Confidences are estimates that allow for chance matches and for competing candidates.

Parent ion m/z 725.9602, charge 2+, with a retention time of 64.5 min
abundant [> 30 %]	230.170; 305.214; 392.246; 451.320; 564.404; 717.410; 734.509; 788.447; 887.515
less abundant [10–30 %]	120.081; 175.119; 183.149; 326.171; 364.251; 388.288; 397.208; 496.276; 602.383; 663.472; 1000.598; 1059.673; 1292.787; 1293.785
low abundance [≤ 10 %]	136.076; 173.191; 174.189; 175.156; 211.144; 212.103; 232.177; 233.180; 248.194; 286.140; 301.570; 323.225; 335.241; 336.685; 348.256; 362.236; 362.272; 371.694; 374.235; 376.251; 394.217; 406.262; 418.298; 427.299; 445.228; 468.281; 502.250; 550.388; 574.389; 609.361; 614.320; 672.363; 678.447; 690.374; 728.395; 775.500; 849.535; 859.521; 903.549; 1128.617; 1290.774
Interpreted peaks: 451.320 = y1, 392.246 = b1, 564.404 = y2, 717.410 = b4, 305.214 = whole tag, 788.447 = b5, 734.509 = y4, 887.515 = b6, 364.251 = a1, 326.171 = PLD internal, 397.208 = PLDA internal, 663.472 = y3, 1059.673 = y7, 496.276 = PLDAV internal, 602.383 = b3, 183.149 = PL-CO internal, 1000.598 = b7, 849.535 = y5, 574.389 = a3, 211.144 = PL internal, 859.521 = a6, 609.361 = PLDAVL internal, 286.140 = DAV internal
Proposed peptide: [+304.2071]-SPLDAVLK[+304.2071], 0.99
Modifications: a TMTpro tag on the N-terminus and a TMTpro tag on K8; Monoisotopic mass: 1449.9052 Da; Precursor error: +0.4 ppm; Explained intensity: 67%; Taxon: Rattus norvegicus; Precursor neutral mass: 1449.906 Da

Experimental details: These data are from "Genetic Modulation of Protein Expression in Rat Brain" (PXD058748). The analysed material came from Rattus norvegicus. Experimental condition: material: whole brain. Proteolysis was carried out with trypsin. Instrument: Orbitrap Fusion (fragmentation by HCD).